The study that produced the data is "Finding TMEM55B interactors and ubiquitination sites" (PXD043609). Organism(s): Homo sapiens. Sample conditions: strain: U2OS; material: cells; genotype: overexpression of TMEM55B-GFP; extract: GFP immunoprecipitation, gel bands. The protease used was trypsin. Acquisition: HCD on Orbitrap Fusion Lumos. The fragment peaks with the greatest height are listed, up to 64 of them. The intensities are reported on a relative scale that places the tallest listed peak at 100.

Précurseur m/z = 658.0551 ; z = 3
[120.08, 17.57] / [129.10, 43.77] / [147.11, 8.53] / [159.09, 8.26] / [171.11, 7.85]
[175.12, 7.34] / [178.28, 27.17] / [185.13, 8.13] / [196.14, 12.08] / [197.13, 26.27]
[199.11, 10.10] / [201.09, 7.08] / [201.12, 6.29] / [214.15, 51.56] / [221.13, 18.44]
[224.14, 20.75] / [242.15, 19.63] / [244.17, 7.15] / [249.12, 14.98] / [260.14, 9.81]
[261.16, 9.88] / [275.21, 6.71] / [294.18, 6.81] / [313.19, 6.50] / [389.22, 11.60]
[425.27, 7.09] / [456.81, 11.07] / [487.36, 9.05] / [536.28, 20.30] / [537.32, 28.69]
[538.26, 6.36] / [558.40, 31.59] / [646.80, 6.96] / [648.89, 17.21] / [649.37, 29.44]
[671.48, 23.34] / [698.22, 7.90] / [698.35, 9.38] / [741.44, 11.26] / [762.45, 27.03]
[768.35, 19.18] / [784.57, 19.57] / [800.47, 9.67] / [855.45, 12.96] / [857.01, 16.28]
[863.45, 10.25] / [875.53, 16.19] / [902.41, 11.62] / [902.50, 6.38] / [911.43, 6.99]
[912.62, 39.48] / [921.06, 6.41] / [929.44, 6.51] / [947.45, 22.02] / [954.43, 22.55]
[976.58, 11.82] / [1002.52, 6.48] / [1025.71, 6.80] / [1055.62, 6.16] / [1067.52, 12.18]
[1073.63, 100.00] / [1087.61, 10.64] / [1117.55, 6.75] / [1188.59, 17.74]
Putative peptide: MKLTQTDELGALLAVLKK
Estimated probability: 0.99
Mass error: -0.2 ppm
Protein's organism: Homo sapiens
Neutral mass: 1971.143 Da
Assigned peaks:
y(1)-18 129.10
y(1) 147.11
internal LGA 242.15
b(2) 260.14
y(2) 275.21
y(9)^2 456.81
y(4) 487.36
y(5) 558.40
y(6) 671.48
y(7) 784.57
y(15)^2 800.47
y(16)^2 857.01
y(9) 912.62
y(17)^2 921.06
b(8)-18 929.44
b(8) 947.45
y(10) 1025.71
b(10) 1117.55
b(11) 1188.59